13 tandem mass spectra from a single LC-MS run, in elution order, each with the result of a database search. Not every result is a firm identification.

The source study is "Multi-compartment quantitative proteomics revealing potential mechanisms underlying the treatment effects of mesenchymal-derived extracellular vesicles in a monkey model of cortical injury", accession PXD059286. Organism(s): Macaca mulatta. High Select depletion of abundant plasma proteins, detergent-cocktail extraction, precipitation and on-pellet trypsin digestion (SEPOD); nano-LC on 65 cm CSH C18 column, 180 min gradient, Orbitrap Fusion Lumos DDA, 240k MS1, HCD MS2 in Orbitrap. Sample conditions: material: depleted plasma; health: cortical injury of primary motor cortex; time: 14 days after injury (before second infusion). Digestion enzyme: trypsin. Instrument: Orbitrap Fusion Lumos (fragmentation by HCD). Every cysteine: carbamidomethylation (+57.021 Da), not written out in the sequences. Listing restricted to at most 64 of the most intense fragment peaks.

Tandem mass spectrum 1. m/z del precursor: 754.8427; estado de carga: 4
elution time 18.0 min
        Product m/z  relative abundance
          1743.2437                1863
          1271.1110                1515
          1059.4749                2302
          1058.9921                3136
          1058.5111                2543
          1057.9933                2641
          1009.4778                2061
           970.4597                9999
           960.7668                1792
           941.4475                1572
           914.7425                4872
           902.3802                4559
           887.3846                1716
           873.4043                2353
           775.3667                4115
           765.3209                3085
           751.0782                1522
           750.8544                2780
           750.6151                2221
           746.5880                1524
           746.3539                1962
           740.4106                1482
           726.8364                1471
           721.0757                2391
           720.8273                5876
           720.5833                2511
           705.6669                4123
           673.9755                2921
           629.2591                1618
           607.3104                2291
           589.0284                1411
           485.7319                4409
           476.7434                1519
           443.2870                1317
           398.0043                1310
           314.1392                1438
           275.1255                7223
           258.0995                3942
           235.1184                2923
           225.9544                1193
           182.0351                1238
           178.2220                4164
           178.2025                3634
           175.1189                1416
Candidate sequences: {"HHSHEHHPHGHHPHAHHPHEHGTHR": "90%"}
Peaks accounted for: y(1) 175.1189, int HP 235.1184, b(2) 275.1255, y(8)++ 485.7319, y(5) 607.3104, y(18)+++ 705.6669, y(12)++ 726.8364, b(6) 765.3209, y(13)++ 775.3667, y(7) 873.4043, b(7) 902.3802, y(23)+++ 914.7425, y(8) 970.4597, y(17)++ 1009.4778, y(18)++ 1057.9933

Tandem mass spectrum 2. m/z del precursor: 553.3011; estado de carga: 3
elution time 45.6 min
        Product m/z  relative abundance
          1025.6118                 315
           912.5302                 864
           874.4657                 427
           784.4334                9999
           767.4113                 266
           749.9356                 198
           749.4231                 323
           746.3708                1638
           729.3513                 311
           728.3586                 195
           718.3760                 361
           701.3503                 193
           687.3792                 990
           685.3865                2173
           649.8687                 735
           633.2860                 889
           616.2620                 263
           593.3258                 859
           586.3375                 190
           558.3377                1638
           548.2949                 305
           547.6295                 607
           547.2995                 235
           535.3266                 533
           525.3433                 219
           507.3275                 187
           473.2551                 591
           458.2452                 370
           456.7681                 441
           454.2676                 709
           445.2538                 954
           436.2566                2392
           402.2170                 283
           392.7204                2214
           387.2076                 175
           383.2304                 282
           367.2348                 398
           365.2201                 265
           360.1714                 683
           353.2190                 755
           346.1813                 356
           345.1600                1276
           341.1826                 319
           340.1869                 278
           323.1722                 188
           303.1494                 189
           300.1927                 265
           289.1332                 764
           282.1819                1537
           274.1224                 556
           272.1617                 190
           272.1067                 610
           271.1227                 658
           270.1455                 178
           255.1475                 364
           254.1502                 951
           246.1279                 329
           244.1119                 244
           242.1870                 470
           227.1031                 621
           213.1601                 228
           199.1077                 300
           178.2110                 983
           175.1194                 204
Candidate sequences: {"CKALCLKPELVNGR": "50%", "CKALCLKPEIVNGR": "50%"}
The sequence fits with Ile and with Leu.
Peaks accounted for, assuming the first: y(1) 175.1194, int PE-CO 199.1077, int LV 213.1601, int PE 227.1031, int LK 242.1870, int LC-CO 246.1279, b(2)-H2O 271.1227, b(2)-NH3 272.1067, int LC 274.1224, b(2) 289.1332, int PEL 340.1869, int ALC 345.1600, y(3) 346.1813, b(3) 360.1714, int LCL 387.2076, y(7)++ 392.7204, int CLK 402.2170, y(4) 445.2538, y(8)++ 456.7681, int ALCL 458.2452, b(4) 473.2551, prec-H2O+++ 547.2995, prec-NH3+++ 547.6295, y(5) 558.3377, y(10)++ 593.3258, b(5)-NH3 616.2620, b(5) 633.2860, y(11)++ 649.8687, y(12)++ 685.3865, y(6) 687.3792, a(6) 718.3760, b(6)-H2O 728.3586, b(6)-NH3 729.3513, b(6) 746.3708, y(7)-NH3 767.4113, y(7) 784.4334, b(7) 874.4657, y(8) 912.5302, y(9) 1025.6118

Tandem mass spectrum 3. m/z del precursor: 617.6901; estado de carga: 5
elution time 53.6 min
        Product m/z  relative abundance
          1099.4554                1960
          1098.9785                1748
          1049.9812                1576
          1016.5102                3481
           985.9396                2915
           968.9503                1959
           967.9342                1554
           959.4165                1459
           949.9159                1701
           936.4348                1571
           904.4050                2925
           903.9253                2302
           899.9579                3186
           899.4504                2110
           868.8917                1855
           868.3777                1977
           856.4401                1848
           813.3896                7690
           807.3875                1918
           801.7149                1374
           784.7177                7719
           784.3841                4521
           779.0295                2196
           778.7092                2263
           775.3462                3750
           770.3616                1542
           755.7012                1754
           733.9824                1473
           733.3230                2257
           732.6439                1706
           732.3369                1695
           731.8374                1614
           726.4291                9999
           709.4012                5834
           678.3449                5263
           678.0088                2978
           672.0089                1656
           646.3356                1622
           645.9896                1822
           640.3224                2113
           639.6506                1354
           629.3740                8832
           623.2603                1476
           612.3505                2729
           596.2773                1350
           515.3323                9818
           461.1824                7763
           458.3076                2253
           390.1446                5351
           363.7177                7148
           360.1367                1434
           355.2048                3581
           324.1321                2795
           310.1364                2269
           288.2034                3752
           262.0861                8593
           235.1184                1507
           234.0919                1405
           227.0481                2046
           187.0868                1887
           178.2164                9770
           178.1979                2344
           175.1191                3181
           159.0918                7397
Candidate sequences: {"TCQAWSSMTPHSHSRTPENYPNGGLIR": "99%"}
Peaks accounted for: immonium W 159.0918, y(1) 175.1191, a(2) 234.0919, int PH 235.1184, b(2) 262.0861, y(2) 288.2034, y(7)-NH3++ 355.2048, int CQA 360.1367, y(7)++ 363.7177, b(3) 390.1446, y(4) 458.3076, b(4) 461.1824, y(5) 515.3323, y(6)-NH3 612.3505, y(6) 629.3740, y(18)+++ 678.0088, y(18)+++ isotope 678.3449, y(7)-NH3 709.4012, y(7) 726.4291, b(19)+++ 732.6439, y(21)+++ 784.3841, y(21)+++ isotope 784.7177, y(22)+++ 813.3896, y(16)++ 899.4504, y(16)++ isotope 899.9579, y(18)++ 1016.5102

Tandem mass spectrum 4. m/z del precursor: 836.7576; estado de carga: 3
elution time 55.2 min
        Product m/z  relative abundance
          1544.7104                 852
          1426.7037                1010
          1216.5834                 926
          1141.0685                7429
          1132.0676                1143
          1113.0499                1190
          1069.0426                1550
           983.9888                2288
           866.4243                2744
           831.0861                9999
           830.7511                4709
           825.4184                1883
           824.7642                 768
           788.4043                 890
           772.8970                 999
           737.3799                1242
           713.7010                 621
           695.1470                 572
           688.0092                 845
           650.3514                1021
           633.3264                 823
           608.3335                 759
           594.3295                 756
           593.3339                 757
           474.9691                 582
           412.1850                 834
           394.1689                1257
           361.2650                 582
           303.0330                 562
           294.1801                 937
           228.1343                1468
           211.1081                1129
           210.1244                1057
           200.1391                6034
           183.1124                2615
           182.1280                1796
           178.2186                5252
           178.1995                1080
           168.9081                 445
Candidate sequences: {"QVGSGITTDRVEAEAKESGPTTFK": "90%"}
Peaks accounted for: a(2) 200.1391, b(2)-H2O 210.1244, b(2)-NH3 211.1081, b(2) 228.1343, y(2) 294.1801, b(5)-NH3 412.1850, y(5) 593.3339, y(12)++ 633.3264, y(6) 650.3514, y(7) 737.3799, prec-H2O+++ 830.7511, prec-NH3+++ 831.0861, y(8) 866.4243, y(18)++ 983.9888, y(20)++ 1069.0426, y(22)-H2O++ 1132.0676, y(22)++ 1141.0685

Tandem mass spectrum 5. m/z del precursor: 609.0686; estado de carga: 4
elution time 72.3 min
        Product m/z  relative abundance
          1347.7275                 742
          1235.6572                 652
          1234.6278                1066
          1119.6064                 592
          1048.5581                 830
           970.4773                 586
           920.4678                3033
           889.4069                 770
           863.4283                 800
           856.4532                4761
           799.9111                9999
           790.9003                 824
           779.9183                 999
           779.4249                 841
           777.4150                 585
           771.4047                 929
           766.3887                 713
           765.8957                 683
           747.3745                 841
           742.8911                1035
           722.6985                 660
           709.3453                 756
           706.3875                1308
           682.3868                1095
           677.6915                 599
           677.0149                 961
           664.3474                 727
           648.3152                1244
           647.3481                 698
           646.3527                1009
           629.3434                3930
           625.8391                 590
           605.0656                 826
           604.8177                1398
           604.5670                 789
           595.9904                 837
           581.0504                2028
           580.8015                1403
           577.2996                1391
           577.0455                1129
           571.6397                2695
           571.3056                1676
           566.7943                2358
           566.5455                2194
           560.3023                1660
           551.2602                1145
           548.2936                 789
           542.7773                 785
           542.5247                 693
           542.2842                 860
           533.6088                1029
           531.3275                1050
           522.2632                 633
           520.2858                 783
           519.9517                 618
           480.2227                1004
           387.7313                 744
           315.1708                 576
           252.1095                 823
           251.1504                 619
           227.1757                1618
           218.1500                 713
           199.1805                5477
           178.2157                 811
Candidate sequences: {"LGPHAGDVEGHLSFLEKDLRDK": "99%"}
Peaks accounted for: y(5)-NH3++ 315.1708, y(6)++ 387.7313, y(13)+++ 519.9517, y(13)+++ isotope 520.2858, y(4) 531.3275, y(19)++++ 542.2842, y(20)++++ 566.5455, y(20)++++ isotope 566.7943, y(21)++++ 580.8015, y(21)++++ isotope 581.0504, y(15)+++ 595.9904, prec-H2O++++ 604.5670, prec-NH3++++ 604.8177, prec-NH3++++ isotope 605.0656, y(10)++ 625.8391, y(5) 646.3527, b(7) 648.3152, y(18)+++ 677.0149, y(11)++ 682.3868, b(14)++ 709.3453, y(19)+++ 722.6985, b(8) 747.3745, b(15)++ 765.8957, y(13)++ 779.4249
Apparently also in the isolation window: ILGGHLDAKGSFPWQAK (3+), giving y(2) 218.1500, b(2) 227.1757, y(5) 629.3434, b(7) 706.3875, y(8) 920.4678, y(9) 1048.5581, y(11) 1234.6278

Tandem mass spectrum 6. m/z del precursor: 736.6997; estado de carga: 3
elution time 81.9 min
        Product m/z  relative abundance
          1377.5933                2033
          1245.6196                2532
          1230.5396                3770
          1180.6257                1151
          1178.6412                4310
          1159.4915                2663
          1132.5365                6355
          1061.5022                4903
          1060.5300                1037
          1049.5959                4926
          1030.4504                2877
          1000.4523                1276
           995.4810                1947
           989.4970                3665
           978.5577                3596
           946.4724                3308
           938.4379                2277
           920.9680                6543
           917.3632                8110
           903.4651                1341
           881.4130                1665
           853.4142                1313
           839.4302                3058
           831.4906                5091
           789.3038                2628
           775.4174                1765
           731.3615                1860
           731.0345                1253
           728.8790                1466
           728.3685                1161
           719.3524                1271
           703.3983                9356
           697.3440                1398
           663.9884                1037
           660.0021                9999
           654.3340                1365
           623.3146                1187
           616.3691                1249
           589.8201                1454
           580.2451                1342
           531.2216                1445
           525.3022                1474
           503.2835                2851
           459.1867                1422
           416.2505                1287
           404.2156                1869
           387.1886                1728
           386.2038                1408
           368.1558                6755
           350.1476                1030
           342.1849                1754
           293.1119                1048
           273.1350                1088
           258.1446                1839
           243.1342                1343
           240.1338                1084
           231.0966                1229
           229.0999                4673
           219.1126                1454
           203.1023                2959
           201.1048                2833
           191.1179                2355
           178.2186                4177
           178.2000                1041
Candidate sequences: {"TEHYEEQIEAFKSIVQEK": "99%"}
Peaks accounted for: int AF-CO 191.1179, a(2) 203.1023, int AF 219.1126, b(2) 231.0966, int IE 243.1342, y(2)-H2O 258.1446, int YE 293.1119, b(3)-H2O 350.1476, b(3) 368.1558, y(3)-H2O 386.2038, y(3)-NH3 387.1886, y(3) 404.2156, y(7)++ 416.2505, b(7)++ 459.1867, y(4) 503.2835, y(9)++ 525.3022, b(4) 531.2216, b(9)++ 580.2451, y(10)++ 589.8201, y(5) 616.3691, y(16)+++ 660.0021, y(6) 703.3983, prec-NH3+++ 731.0345, b(6) 789.3038, y(7) 831.4906, y(14)++ 839.4302, b(14)++ 853.4142, b(7) 917.3632, y(15)++ 920.9680, y(8) 978.5577, y(16)++ 989.4970, b(8) 1030.4504, y(9) 1049.5959, b(9) 1159.4915, y(10) 1178.6412, b(10) 1230.5396, b(11) 1377.5933

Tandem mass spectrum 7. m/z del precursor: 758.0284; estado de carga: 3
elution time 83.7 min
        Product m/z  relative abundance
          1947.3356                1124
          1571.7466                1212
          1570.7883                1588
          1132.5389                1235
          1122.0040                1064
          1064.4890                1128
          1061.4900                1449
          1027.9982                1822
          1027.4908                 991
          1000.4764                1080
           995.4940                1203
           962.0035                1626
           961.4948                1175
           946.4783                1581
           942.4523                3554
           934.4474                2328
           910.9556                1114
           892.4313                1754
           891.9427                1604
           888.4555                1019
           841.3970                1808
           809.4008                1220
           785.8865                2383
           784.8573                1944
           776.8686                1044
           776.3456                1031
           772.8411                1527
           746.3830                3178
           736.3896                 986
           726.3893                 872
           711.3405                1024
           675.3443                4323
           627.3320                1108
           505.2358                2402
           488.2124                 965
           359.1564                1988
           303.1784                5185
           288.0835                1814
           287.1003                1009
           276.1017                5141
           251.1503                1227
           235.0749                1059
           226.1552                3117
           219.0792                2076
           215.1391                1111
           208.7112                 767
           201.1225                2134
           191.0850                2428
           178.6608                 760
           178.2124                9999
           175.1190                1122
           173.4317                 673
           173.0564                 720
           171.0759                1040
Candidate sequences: {"SMGITTLFDKNGNM(ox)AGISDQR": "99%"}
Peaks accounted for: y(1) 175.1190, a(2) 191.0850, b(2) 219.0792, b(3) 276.1017, y(2) 303.1784, y(4)-NH3 488.2124, y(4) 505.2358, y(6) 675.3443, y(7) 746.3830, y(14)-NH3++ 776.3456, y(14)++ 784.8573, y(15)-CH4SO++ 809.4008, y(15)++ 841.3970, y(16)++ 891.9427, y(17)++ 942.4523, y(10)-CH4SO 1000.4764, y(19)++ 1027.4908, y(19)++ isotope 1027.9982, y(10) 1064.4890

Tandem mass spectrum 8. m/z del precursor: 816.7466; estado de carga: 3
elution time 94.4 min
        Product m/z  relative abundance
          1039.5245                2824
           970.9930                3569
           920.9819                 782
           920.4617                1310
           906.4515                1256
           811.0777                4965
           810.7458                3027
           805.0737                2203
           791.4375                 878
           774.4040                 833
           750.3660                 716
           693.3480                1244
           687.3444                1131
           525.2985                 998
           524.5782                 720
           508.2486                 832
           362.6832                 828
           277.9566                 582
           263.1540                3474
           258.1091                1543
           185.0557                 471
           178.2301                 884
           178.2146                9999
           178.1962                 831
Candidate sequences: {"EGAIHTEELVYELNPLDHRGR": "90%"}
Peaks accounted for: b(3) 258.1091, y(4)++ 263.1540, b(5) 508.2486, y(4) 525.2985, y(13)++ 791.4375, prec-H2O+++ 810.7458, prec-NH3+++ 811.0777, y(15)++ 920.4617, y(16)++ 970.9930, y(17)++ 1039.5245

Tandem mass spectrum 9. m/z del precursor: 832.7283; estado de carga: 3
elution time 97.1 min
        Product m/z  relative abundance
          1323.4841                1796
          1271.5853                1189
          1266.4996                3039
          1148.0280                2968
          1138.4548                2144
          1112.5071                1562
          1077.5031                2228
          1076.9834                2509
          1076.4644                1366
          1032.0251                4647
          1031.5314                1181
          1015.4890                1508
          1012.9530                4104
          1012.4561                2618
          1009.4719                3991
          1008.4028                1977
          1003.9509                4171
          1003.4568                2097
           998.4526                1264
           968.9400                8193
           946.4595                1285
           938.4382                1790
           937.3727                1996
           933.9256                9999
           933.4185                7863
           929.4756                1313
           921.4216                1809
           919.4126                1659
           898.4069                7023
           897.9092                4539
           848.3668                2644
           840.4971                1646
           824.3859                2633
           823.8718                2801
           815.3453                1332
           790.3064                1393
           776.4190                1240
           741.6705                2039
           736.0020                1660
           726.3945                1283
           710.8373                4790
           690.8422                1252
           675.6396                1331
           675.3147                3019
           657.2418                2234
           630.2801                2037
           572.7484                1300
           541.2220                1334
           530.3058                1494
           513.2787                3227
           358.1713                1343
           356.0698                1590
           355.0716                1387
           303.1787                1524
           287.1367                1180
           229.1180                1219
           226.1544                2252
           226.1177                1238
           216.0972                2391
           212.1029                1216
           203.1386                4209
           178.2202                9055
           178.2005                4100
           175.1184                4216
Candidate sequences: {"ADDKEACFAEEGPKFVAASQAALA": "90%"}
Peaks accounted for: y(2) 203.1386, int ASQ 287.1367, int AASQ 358.1713, y(11)-NH3++ 530.3058, b(5)-H2O 541.2220, b(6) 630.2801, b(7) 790.3064, b(15)++ 848.3668, b(16)++ 897.9092, b(16)++ isotope 898.4069, b(17)++ 933.4185, b(17)++ isotope 933.9256, b(8) 937.3727, b(18)++ 968.9400, b(19)-H2O++ 1003.4568, b(19)-NH3++ 1003.9509, b(9) 1008.4028, b(19)++ 1012.4561, b(19)++ isotope 1012.9530, b(11) 1266.4996

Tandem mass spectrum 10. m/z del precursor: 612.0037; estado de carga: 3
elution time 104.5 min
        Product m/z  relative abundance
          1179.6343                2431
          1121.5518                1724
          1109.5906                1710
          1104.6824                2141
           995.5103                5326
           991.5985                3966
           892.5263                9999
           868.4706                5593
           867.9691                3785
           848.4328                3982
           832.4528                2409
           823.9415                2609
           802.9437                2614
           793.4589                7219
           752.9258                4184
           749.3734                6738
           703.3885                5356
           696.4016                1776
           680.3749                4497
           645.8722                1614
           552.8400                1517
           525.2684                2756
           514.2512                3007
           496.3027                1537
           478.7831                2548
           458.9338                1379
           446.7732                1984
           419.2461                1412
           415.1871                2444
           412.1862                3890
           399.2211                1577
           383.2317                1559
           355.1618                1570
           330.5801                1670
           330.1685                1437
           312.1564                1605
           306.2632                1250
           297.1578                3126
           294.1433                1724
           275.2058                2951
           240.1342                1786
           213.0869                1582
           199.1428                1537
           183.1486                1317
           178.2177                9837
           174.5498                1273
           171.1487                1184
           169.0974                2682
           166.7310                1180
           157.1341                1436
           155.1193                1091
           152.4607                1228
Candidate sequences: {"ETVVDGELVVLYDVKR": "99%"}
Peaks accounted for: b(2)-H2O 213.0869, b(3)-H2O 312.1564, b(3) 330.1685, int DGEL 415.1871, y(7)++ 446.7732, y(8)++ 496.3027, y(9)++ 552.8400, y(11)++ 645.8722, y(5) 680.3749, y(12)++ 703.3885, y(13)++ 752.9258, y(6) 793.4589, y(7) 892.5263, y(8) 991.5985, y(9) 1104.6824

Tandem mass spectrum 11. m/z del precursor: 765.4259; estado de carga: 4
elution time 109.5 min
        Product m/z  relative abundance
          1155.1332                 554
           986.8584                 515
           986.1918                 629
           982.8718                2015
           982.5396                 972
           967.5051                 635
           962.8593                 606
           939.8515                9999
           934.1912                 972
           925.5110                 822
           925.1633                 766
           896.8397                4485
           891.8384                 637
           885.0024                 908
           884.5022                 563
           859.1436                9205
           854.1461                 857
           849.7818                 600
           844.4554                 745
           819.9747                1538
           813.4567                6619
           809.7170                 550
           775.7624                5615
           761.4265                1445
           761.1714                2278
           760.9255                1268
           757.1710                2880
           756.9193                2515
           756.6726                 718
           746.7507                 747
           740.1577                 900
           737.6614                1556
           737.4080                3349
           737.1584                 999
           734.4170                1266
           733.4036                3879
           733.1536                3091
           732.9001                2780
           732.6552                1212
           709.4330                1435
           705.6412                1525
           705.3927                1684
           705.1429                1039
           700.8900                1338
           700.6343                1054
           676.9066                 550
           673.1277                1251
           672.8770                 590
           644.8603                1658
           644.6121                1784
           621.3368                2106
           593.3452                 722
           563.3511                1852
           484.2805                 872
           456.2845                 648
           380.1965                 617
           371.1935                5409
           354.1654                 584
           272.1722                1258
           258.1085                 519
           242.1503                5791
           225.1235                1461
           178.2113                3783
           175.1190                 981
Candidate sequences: {"LQELHLSSNRLESLSPEFLRPVPQLR": "90%"}
Peaks accounted for: y(1) 175.1190, b(2)-NH3 225.1235, b(2) 242.1503, int QE 258.1085, b(3)-NH3 354.1654, b(3) 371.1935, int ELH 380.1965, a(4) 456.2845, b(4) 484.2805, y(9)++ 563.3511, a(5) 593.3452, b(5) 621.3368, y(23)++++ 672.8770, y(23)++++ isotope 673.1277, y(24)++++ 705.1429, y(24)++++ isotope 705.3927, y(24)++++ 2nd isotope 705.6412, y(6) 709.4330, b(6) 734.4170, y(25)++++ 737.1584, y(25)++++ isotope 737.4080, y(25)++++ 2nd isotope 737.6614, y(19)+++ 746.7507, prec-H2O++++ 760.9255, prec-NH3++++ 761.1714, prec-NH3++++ isotope 761.4265, y(20)+++ 775.7624, y(21)+++ 813.4567, y(14)++ 819.9747, y(22)+++ 859.1436, y(23)+++ 896.8397, y(24)+++ 939.8515, b(17)++ 967.5051, y(25)+++ 982.5396, y(25)+++ isotope 982.8718

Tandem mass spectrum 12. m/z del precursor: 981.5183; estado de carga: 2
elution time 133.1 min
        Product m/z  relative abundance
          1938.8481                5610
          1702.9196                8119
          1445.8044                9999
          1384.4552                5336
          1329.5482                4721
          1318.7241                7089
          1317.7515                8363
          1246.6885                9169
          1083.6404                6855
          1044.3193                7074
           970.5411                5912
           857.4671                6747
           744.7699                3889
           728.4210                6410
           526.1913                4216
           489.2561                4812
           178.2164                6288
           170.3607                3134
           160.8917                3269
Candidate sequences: {"MQSGLQAYLLEFHGLVR": "99%"}
Peaks accounted for: y(6) 728.4210, y(7) 857.4671, y(8) 970.5411, y(9) 1083.6404, y(10) 1246.6885, y(11) 1317.7515, y(12) 1445.8044, y(15) 1702.9196

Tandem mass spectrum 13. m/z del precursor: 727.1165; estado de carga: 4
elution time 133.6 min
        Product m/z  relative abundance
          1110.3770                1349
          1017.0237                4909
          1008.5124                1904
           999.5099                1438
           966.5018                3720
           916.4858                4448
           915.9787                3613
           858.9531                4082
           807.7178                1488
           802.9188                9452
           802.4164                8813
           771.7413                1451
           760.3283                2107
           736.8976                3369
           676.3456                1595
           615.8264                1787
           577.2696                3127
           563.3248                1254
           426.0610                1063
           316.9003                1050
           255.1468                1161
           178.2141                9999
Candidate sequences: {"NNKDSNSLTTNIMEILRGDIVSSNNR": "90%"}
Peaks accounted for: y(5) 577.2696, y(11)++ 615.8264, y(6) 676.3456, y(13)++ 736.8976, b(7) 760.3283, y(14)++ 802.4164, y(14)++ isotope 802.9188, y(15)++ 858.9531, y(16)++ 915.9787, y(16)++ isotope 916.4858, y(17)++ 966.5018, y(18)-NH3++ 1008.5124, y(18)++ 1017.0237